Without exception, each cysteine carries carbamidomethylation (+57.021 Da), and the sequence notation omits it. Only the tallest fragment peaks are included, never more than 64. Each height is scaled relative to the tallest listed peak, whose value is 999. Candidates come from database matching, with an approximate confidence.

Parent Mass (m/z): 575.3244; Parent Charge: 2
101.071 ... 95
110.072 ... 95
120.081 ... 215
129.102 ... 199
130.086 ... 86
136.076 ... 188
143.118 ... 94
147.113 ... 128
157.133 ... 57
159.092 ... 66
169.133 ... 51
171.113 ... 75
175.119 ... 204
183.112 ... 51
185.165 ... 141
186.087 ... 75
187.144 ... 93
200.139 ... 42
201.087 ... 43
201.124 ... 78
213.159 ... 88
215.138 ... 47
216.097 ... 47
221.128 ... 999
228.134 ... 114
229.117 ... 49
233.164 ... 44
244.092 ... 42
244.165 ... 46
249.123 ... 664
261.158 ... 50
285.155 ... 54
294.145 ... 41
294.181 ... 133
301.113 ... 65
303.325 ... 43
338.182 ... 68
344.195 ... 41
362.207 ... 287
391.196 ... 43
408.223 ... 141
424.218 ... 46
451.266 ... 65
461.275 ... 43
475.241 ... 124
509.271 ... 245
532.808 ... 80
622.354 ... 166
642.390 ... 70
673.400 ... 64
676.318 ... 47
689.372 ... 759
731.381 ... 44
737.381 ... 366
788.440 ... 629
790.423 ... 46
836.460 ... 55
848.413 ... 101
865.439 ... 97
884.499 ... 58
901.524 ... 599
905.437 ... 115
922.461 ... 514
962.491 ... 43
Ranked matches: {"TFLVITHYR": "confident"}
Modified residues: none
Formula: C55H84N14O13
Calculated monoisotopic mass: 1148.6342 Da
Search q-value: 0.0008
Measured neutral mass: 1148.634 Da
Residues whose order the peaks leave open: T1-F2, I5-T6
Identified fragments: y(1) at 175.119; y(2) at 338.182; y(3) at 475.241; y(5) at 689.372; y(6) at 788.440; y(7) at 901.524; y(7)++ at 451.266; b(2) at 249.123; b(3) at 362.207; b(4) at 461.275; y(7)-NH3 at 884.499; b(3)-H2O at 344.195; a(2) at 221.128; LV-CO internal at 185.165; IT-CO internal at 187.144; LV internal at 213.159; IT internal at 215.138; FL-CO internal at 233.164; FL internal at 261.158; imm H at 110.072; imm F at 120.081; imm Y at 136.076

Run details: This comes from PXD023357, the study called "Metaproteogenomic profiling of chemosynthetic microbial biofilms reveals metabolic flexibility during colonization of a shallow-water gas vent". Experimental condition: organism: microbial mat metagenome (Epsilon- and Gammaproteobacteria); material: filamentous microbial biofilm; setting: shallow-water marine gas vent, about 3 m depth; extract: total protein, Laemmli buffer and urea, in-gel trypsin digest; method: label-free nanoLC-MS/MS, C18, Q Exactive HF, data-dependent acquisition. The sample was digested using trypsin.